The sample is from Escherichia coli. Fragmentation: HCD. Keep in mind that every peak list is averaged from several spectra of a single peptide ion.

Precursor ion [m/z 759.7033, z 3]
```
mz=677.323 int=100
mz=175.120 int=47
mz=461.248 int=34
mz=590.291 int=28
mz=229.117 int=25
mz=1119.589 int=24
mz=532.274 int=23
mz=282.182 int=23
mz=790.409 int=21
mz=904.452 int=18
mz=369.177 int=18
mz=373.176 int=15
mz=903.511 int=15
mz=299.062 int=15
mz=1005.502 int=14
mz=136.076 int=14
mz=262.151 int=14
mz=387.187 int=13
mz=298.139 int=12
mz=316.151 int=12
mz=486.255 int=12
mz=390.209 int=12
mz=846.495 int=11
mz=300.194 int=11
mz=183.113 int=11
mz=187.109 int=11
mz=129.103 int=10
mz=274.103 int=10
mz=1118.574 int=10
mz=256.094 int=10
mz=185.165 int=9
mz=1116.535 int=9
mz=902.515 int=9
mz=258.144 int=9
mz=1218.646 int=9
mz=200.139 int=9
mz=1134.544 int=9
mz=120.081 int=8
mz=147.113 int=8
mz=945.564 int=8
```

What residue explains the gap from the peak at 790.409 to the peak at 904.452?
Delta = 114.043; match: asparagine (N) (residue mass 114.043).

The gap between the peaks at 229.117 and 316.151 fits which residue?
The interval measures 87.034 and matches serine (S), residue mass 87.032.

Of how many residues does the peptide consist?
Number of residues: 21.

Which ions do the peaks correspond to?
175.12 = y1 +R, 262.15 = y2 +S, 390.21 = y3 +Q, 461.25 = y4 +A, 590.29 = y5 +E, 677.32 = y6 +S, 790.41 = y7 +L, 904.45 = y8 +N, 1005.50 = y9 +T, 1134.54 = y10 +T[Formyl], 229.12 = b2 +LD, 316.15 = b3 +S, 387.19 = b4 +A, 486.26 = b5 +V, 1116.54 = y10-H2O, 298.14 = b3-H2O, 369.18 = b4-H2O, 256.09 = internal DSA-H2O, 258.14 = internal SAV, 274.10 = internal DSA, 373.18 = internal DSAV

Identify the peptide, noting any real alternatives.
LDSAVTNLNNTT[Formyl]TNLSEAQSR
Estimated probability: 0.85

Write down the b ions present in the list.
b2, b3, b4 and b5.